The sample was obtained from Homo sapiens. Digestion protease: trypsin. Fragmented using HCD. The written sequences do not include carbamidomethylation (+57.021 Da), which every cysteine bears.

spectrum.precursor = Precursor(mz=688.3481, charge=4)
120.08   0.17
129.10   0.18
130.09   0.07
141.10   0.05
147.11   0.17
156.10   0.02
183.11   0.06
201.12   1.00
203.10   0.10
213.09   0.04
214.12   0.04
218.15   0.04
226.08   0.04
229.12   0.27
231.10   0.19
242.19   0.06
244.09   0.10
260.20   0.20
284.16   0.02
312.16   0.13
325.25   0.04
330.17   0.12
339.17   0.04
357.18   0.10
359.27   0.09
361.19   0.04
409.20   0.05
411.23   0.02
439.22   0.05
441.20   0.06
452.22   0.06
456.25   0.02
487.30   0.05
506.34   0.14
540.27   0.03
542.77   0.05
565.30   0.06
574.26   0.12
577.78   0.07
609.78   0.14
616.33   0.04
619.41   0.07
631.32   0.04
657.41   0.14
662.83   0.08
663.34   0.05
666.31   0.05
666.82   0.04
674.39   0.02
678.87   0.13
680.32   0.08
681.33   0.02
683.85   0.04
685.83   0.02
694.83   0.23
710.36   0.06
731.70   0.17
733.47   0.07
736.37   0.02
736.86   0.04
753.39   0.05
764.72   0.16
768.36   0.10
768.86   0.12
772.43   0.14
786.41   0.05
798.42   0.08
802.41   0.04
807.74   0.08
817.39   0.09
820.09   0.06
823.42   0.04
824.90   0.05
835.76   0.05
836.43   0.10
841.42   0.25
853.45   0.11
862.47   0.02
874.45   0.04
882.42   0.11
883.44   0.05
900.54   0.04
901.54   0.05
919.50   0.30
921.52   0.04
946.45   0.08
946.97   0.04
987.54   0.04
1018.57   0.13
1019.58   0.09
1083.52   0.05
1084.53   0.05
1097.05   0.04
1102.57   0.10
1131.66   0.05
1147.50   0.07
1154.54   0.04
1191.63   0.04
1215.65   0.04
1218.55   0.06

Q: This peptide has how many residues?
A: The peptide has 25 residues.

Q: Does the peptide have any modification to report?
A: Yes, the peptide carries oxidation on M23.

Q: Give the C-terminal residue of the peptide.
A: K (lysine).

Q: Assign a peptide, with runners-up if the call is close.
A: DLTEVSTLKDLFGLASNEHDLSM(ox)AK, near certain

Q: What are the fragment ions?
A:
201.12	a2
229.12	b2
841.42	y23+++
694.83	y13++
231.10	internal TE
129.10	y1-H2O
147.11	y1
120.08	imm F
731.70	y20+++
764.72	y21+++
609.78	y11++
312.16	b3-H2O
574.26	y10++
330.17	b3
768.86	y14++ isotope
882.42	y16++
768.36	y14++
203.10	internal TE-CO
244.09	internal NE
1102.57	b10
817.39	y7
662.83	y13-CH4SO++
807.74	y22+++
1147.50	y10
130.09	y1-NH3
577.78	y11-CH4SO++
441.20	b4-H2O
565.30	y5
452.22	y4
242.19	internal LK
1218.55	y11
409.20	y7++
542.77	b10-H2O++
824.90	y15++
1084.53	b20-H2O++
753.39	y7-CH4SO
666.31	y12++
1097.05	y20++
1215.65	b11
987.54	b9
218.15	y2
683.85	p-H2O++++
226.08	internal NE-H2O
213.09	internal TE-H2O
616.33	y6-CH4SO
631.32	y17+++
540.27	b5-H2O
685.83	y13-H2O++

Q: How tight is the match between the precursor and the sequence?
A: Expected m/z 688.3443; deviation +5.5 ppm.

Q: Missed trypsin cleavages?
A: 1 missed: after K9.

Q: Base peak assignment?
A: At m/z 201.12: a2, corresponding to the first 2 residues (DL), charge 1+, minus CO.

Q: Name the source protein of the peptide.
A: DCC-interacting protein 13-beta (APPL2, Q8NEU8), residues 122 to 146.